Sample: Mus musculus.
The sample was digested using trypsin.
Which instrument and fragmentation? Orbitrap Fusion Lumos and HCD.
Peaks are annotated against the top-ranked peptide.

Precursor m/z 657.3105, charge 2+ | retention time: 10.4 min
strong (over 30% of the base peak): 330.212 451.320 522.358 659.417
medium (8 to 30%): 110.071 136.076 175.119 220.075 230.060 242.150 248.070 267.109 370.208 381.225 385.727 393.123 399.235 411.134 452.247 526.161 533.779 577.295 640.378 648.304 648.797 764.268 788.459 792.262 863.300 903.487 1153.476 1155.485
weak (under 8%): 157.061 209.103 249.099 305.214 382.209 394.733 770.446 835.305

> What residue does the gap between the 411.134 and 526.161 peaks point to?
The spacing comes out at 115.027. That corresponds to aspartate (D), residue mass 115.027.

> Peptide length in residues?
A total of 8 residues.

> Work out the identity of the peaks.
[(522.358, "y2"), (451.320, "y1"), (659.417, "y3"), (248.070, "b2"), (792.262, "b6"), (526.161, "b4"), (764.268, "a6"), (110.071, "H immonium"), (220.075, "a2"), (863.300, "b7"), (393.123, "b3-H2O"), (903.487, "y5"), (385.727, "y4-H2O²⁺"), (788.459, "y4"), (136.076, "Y immonium"), (533.779, "y6²⁺"), (452.247, "y5²⁺"), (648.797, "prec-NH3²⁺"), (648.304, "prec-H2O²⁺"), (577.295, "y7²⁺"), (267.109, "int EH"), (230.060, "b2-H2O"), (411.134, "b3"), (394.733, "y4²⁺"), (305.214, "intact tag"), (835.305, "a7"), (249.099, "int EH-H2O"), (770.446, "y4-H2O"), (209.103, "int HA")]

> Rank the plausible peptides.
C(+57.02)SYDEHAK(+304.21)
P(correct): 99%